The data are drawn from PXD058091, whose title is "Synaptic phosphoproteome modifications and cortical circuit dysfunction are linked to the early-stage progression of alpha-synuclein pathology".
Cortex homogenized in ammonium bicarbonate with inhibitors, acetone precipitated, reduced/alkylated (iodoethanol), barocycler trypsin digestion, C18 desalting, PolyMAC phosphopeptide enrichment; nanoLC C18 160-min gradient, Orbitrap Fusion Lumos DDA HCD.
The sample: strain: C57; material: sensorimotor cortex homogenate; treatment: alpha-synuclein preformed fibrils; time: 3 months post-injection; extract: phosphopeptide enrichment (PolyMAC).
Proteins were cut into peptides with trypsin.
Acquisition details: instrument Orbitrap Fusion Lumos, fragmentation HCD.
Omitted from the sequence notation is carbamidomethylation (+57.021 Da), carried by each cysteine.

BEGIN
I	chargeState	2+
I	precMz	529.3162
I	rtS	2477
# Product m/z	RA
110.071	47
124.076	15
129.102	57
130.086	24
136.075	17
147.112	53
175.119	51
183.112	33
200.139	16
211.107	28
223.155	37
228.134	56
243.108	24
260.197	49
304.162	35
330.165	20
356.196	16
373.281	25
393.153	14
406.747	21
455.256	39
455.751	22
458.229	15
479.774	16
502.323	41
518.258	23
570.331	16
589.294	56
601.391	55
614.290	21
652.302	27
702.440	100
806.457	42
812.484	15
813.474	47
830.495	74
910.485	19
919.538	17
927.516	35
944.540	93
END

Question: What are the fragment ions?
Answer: y1 +K (147.112), y2 +L (260.197), y3 +I (373.281), y4 +E (502.323), y5 +V (601.391), y6 +T (702.440), y7 +Q (830.495), y8 +N (944.540), b2 +IN (228.134), b3 +Q (356.196), y1-H2O (129.102), y1-NH3 (130.086), y7-H2O (812.484), y7-NH3 (813.474), y7-H2O²⁺ (406.747), y8-NH3 (927.516), b2-NH3 (211.107), a2 (200.139), internal NQ (243.108), internal TVE (330.165)

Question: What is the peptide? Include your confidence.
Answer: INQTVEILK [0.99]